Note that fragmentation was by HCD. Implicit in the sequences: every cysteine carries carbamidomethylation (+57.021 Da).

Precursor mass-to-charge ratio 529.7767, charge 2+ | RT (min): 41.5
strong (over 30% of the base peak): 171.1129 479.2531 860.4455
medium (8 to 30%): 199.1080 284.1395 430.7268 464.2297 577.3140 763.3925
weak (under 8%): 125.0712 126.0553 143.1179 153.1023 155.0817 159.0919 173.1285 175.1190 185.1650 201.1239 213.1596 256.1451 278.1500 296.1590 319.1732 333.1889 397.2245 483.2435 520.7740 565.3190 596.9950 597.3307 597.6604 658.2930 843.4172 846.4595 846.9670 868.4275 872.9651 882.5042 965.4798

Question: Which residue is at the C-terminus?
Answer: Arginine, symbol R.

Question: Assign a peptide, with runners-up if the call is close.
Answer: TPPWLMASR, 0.99

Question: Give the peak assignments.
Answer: W immonium (159.0919), a2 (171.1129), y1 (175.1190), b2 (199.1080), PW-28 internal (256.1451), b3-18 (278.1500), PW internal (284.1395), b3 (296.1590), y3 (333.1889), PWL internal (397.2245), y7^2 (430.7268), y4 (464.2297), y8^2 (479.2531), precursor-18^2 (520.7740), y5 (577.3140), y6 (763.3925), y7-17 (843.4172), y7 (860.4455)

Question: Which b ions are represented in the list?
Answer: b2 and b3.